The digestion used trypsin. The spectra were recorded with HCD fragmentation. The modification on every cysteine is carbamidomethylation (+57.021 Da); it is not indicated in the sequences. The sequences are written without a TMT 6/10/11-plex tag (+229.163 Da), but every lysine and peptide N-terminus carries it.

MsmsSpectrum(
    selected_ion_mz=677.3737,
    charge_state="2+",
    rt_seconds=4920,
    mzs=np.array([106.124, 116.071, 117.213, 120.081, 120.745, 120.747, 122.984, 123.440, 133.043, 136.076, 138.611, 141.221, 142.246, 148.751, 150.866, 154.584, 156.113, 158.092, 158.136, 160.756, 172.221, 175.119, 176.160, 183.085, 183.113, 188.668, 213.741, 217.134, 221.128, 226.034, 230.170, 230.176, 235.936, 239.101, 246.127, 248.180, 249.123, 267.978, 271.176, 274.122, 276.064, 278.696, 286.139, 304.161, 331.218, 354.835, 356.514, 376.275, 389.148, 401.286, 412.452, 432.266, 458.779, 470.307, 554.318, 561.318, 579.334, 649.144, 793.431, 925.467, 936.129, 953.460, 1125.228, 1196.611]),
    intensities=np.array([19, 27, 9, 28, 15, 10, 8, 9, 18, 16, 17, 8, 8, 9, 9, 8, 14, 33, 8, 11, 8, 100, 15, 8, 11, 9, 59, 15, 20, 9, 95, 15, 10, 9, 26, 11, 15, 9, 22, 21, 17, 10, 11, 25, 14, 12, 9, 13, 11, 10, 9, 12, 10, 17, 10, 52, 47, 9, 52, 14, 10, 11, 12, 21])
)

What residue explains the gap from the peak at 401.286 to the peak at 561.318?
Gap 160.032: cysteine (C) with carbamidomethylation, residue mass 160.031.

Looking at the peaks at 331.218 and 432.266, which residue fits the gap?
Difference 101.048, in line with threonine (T) (residue mass 101.048).

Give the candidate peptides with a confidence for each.
TTFVDCLIR (99%)

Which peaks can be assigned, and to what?
175.119 y1; 230.170 intact tag; 793.431 b5; 561.318 y4; 579.334 b3; 158.092 y1-NH3; 120.081 imm. F; 271.176 y2-NH3; 133.043 imm. C(cam); 925.467 a6; 331.218 b1; 432.266 b2; 953.460 b6; 389.148 internal-DCL; 401.286 y3

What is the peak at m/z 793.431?
Peak at m/z 793.431, assigned b5: the first 5 residues (TTFVD), charge 1+.